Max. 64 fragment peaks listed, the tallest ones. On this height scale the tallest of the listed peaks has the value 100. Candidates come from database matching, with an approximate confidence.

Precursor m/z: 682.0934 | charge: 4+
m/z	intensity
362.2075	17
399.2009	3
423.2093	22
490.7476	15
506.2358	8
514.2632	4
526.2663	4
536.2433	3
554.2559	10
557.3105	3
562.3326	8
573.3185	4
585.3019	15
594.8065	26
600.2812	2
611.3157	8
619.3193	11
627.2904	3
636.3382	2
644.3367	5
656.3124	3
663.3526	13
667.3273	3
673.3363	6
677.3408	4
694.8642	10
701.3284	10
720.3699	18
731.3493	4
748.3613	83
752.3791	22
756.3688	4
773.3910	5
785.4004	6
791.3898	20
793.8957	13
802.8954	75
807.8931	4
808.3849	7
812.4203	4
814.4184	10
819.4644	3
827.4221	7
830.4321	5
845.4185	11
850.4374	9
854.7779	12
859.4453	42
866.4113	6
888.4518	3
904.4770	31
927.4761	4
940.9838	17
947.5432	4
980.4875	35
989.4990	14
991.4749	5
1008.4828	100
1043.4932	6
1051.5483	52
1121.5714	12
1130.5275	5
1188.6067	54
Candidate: YADRLEPYITDTVHFINDSISQK
Conf.: very high, 99%
Elemental formula: C122H185N31O40
Theoretical neutral mass: 2724.3395 Da
Error: +1.8 ppm
Explained intensity: 79%
Cleavages seen: 16 of 22
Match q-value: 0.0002
Protein match: Adenylosuccinate synthetase, chloroplastic (PURA, Q96529)
Organism: Arabidopsis thaliana
Observed mass: 2724.344 Da
Explained peaks: 362.2075 = y3+, 677.3408 = y6+, 791.3898 = y7+, 904.4770 = y8+, 1051.5483 = y9+, 526.2663 = y9++, 1188.6067 = y10+, 594.8065 = y10++, 644.3367 = y11++, 694.8642 = y12++, 752.3791 = y13++, 802.8954 = y14++, 859.4453 = y15++, 940.9838 = y16++, 989.4990 = y17++, 854.7779 = y22+++, 506.2358 = b4+, 619.3193 = b5+, 748.3613 = b6+, 845.4185 = b7+, 423.2093 = b7++, 1008.4828 = b8+, 1121.5714 = b9+, 773.3910 = y7-H2O+, 793.8957 = y14-H2O++, 850.4374 = y15-H2O++, 980.4875 = y17-H2O++, 731.3493 = b6-NH3+, 720.3699 = a6+, 514.2632 = internal DRLE

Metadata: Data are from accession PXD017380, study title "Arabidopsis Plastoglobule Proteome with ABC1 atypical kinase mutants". The origin of the sample is Arabidopsis thaliana. Conditions of this sample: strain: Col-0; time: 2.5 weeks growth; medium: soil, 16 hour photoperiod. Enzyme: trypsin. Mass spectrometer: Q Exactive.